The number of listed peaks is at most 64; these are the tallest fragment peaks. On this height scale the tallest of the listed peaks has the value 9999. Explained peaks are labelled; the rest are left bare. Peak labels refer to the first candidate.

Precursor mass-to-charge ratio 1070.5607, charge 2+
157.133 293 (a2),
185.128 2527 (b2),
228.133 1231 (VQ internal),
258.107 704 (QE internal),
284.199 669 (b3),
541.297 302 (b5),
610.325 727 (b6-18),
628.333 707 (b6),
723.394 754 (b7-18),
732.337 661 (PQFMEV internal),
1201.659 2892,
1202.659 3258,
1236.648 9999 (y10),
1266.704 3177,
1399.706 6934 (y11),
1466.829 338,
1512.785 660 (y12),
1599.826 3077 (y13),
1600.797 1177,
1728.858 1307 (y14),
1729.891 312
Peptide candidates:
#1 ALVQESIYPQFMEVVMKK	90%
PTMs: none; Calculated mass: 2139.1108 Da; Error: -1.9 ppm; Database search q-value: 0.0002; From protein: Aldehyde dehydrogenase (aldB-I, Q88QE9); Location: 307-324; Protein's organism: Pseudomonas putida; Observed mass: 2139.107 Da

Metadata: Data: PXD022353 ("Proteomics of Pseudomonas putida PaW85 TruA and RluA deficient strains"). Derived from Pseudomonas putida KT2440. The protease here was trypsin. The instrument used was LTQ Orbitrap XL.